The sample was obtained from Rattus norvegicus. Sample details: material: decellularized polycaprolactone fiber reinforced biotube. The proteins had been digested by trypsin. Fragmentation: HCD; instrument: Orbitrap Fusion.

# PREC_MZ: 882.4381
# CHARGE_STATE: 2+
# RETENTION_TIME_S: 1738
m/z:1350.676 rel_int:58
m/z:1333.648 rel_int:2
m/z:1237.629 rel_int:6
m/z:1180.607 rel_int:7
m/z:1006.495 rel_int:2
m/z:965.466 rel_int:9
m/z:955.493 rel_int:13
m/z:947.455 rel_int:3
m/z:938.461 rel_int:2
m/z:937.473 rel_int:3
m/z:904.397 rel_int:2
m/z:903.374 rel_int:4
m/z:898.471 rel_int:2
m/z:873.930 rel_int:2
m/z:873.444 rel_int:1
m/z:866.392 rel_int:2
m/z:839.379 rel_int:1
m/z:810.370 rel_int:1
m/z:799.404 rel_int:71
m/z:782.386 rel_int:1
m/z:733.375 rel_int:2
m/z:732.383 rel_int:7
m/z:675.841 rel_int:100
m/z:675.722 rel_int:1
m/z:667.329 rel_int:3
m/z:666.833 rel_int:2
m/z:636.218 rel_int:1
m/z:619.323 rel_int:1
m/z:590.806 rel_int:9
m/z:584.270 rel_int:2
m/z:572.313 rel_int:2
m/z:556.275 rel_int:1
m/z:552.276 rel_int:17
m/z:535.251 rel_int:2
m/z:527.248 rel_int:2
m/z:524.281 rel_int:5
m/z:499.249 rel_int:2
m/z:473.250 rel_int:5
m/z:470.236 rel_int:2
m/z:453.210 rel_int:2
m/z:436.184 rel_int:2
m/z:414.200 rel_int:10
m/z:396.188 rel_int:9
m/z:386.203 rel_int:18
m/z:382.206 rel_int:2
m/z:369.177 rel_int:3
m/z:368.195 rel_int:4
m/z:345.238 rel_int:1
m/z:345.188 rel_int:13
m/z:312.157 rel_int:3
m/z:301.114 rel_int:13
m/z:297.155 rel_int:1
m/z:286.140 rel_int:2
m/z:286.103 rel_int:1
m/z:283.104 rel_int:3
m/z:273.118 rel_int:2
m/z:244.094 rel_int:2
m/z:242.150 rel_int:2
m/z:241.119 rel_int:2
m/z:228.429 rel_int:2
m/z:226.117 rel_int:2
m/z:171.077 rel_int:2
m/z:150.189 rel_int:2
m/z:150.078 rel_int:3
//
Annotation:
171.077: int. P[+15.9949]G
226.117: int. PQ
242.150: int. AGL
244.094: b(3)
273.118: a(4)
283.104: b(4)-18
301.114: b(4)
382.206: int. PQGV
386.203: a(5)
396.188: b(5)-18
414.200: b(5)
453.210: int. P[+15.9949]GPQG
473.250: y(5)
499.249: a(6)
527.248: b(6)
552.276: int. P[+15.9949]GPQGV
556.275: a(7)
572.313: y(6)
584.270: b(7)
590.806: y(13)(2+)
619.323: y(14)(2+)
666.833: y(15)-18(2+)
667.329: y(15)-17(2+)
675.841: y(15)(2+)
732.383: y(16)(2+)
782.386: y(9)-17
799.404: y(9)
866.392: b(10)
873.444: precursor-18(2+)
873.930: precursor-17(2+)
898.471: y(10)
937.473: y(11)-18
938.461: y(11)-17
947.455: b(11)-18
955.493: y(11)
965.466: b(11)
1180.607: y(13)
1237.629: y(14)
1333.648: y(15)-17
1350.676: y(15)
ID: GDAGLP[+15.9949]GPQGVP[+15.9949]GGVGSPGR
Probability: 0.60
Also possible: GDAGLP[+15.9949]GPQGVPGGVGSP[+15.9949]GR (confidence 0.15)
The doubt is over which residue is modified.
Precursor neutral mass: 1762.862 Da